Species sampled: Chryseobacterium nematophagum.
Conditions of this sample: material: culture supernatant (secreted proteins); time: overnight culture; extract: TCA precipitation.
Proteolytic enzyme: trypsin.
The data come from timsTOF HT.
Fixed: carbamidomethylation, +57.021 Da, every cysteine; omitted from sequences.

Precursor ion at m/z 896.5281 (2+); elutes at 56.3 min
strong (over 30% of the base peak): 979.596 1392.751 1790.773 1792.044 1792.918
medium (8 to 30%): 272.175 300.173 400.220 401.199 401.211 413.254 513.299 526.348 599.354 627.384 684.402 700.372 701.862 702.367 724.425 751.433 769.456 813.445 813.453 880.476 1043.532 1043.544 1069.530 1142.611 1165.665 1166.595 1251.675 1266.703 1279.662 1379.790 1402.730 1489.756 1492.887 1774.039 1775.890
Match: WILLTGQ[+0.9840]PIAVAGVQPK (confidence 98%)
Modified residues: deamidation on Q7
Formula: C85H138N20O22
Theoretical neutral mass: 1791.0295 Da
Error: +6.8 ppm
Observed mass: 1791.042 Da
Order not fixed by the main ion series: W1-I2, P8-I9, A10-V11, A12-K17
Labelled peaks:
mz,ion
272.175,a2
300.173,b2
413.254,b3
526.348,b4
599.354,y6
627.384,b5
684.402,b6
769.456,y8
813.453,b7
979.596,y10
1165.665,y12
1266.703,y13
1379.790,y14
1492.887,y15
1792.044,parent